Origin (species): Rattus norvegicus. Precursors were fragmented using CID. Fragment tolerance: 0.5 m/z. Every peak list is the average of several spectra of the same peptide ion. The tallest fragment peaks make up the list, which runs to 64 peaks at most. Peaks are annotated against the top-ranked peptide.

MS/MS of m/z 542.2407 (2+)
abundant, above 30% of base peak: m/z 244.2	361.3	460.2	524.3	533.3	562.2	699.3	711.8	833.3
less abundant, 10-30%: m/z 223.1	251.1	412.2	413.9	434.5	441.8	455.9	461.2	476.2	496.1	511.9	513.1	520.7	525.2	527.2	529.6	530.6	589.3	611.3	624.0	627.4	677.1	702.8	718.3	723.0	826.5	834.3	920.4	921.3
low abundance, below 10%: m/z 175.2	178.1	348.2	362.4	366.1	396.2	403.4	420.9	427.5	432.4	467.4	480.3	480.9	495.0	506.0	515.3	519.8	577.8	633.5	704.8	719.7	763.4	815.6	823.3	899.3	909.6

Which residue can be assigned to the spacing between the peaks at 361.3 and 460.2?
The spacing comes out at 98.9. That corresponds to valine (V), residue mass 99.1.

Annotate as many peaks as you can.
175.2: y1 +R
361.3: y2 +W
460.2: y3 +V
589.3: y4 +E
718.3: y5 +E
833.3: y6 +D
920.4: y7 +S
251.1: b2 +YS
366.1: b3 +D
495.0: b4 +E
348.2: b3-H2O
223.1: a2
533.3: precursor-H2O++
362.4: y2 isotope
461.2: y3 isotope
834.3: y6 isotope
921.3: y7 isotope

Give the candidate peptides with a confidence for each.
YSDEEVWR (prob. 98%)